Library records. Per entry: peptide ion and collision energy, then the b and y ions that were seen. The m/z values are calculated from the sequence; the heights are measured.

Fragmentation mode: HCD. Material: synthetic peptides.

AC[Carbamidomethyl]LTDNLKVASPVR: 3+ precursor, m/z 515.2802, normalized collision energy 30
175.119	6	y1
232.075	33	b2
345.159	1	b3
371.240	5	y3
378.740	3	y7(2+)
458.272	12	y4
492.303	11	y9(2+)
529.309	32	y5
549.817	13	y10(2+)
600.341	59	y11(2+)
628.378	33	y6
656.883	100	y12(2+)
736.898	9	y13(2+)
756.473	19	y7
869.557	4	y8
983.600	1	y9
1098.627	3	y10

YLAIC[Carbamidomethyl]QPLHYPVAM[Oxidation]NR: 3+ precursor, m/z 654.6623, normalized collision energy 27
277.155	22	b2
348.192	13	b3
502.243	2	y8(2+)
507.234	1	y4
607.311	11	y10(2+)
671.340	2	y11(2+)
703.356	14	y6
751.356	34	y12(2+)
807.898	25	y13(2+)
843.416	100	y14(2+)
866.419	7	y7
899.958	10	y15(2+)
1003.478	4	y8
1096.561	1	b9
1213.615	7	y10

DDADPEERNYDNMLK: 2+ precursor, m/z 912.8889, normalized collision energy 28
147.113	6	y1
231.061	7	b2
260.197	7	y2
417.125	6	b4
505.280	12	y4
660.752	6	b11(2+)
704.830	100	y11(2+)
717.774	7	b12(2+)
783.294	6	b13(2+)
797.862	25	y13(2+)
855.375	16	y14(2+)
1320.497	11	b11
1408.653	6	y11
1434.540	6	b12
1565.581	9	b13

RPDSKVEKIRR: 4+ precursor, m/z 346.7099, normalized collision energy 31
175.119	11	y1
222.656	1	y3(2+)
254.161	5	b2
267.508	1	y6(3+)
286.703	11	y4(2+)
310.207	3	y7(3+)
339.217	22	y8(3+)
351.224	28	y5(2+)
369.188	39	b3
400.759	100	y6(2+)
444.304	1	y3
456.220	5	b4
464.806	9	y7(2+)
508.322	3	y8(2+)
565.836	2	y9(2+)
584.315	5	b5

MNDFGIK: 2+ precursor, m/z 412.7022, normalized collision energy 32
147.113	42	y1
246.091	9	b2
260.197	17	y2
317.218	42	y3
361.118	7	b3
464.287	69	y4
565.208	1	b5
579.314	41	y5
693.357	100	y6

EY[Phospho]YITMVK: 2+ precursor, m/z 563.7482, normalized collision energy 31
147.113	43	y1
246.181	41	y2
373.080	11	b2
377.222	36	y3
478.269	100	y4
536.143	7	b3
591.353	27	y5
649.227	2	b4
750.275	3	b5
754.417	30	y6
997.446	7	y7

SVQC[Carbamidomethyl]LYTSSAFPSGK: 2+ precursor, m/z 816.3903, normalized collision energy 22
187.108	9	b2
291.166	4	y3
315.166	15	b3
388.219	100	y4
475.197	13	b4
535.287	20	y5
588.281	21	b5
606.325	7	y6
659.311	3	y12(2+)
693.357	15	y7
723.340	54	y13(2+)
751.344	12	b6
780.389	24	y8
852.392	6	b7
881.436	45	y9
939.424	6	b8
1026.456	3	b9
1044.500	55	y10
1097.493	5	b10
1157.584	16	y11
1244.562	21	b11
1317.614	21	y12
1428.646	2	b13
1445.673	3	y13

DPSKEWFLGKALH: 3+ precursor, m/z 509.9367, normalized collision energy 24
156.077	58	y1
213.087	11	b2
263.161	16	y5(2+)
269.161	5	y2
319.703	32	y6(2+)
340.198	11	y3
393.237	11	y7(2+)
445.706	21	b7(2+)
468.293	11	y4
486.277	16	y8(2+)
502.248	16	b8(2+)
525.314	100	y5
550.798	16	y9(2+)
614.846	16	y10(2+)
630.325	11	b11(2+)
638.398	42	y6
658.362	63	y11(2+)
686.867	21	b12(2+)
743.336	16	b6
890.404	32	b7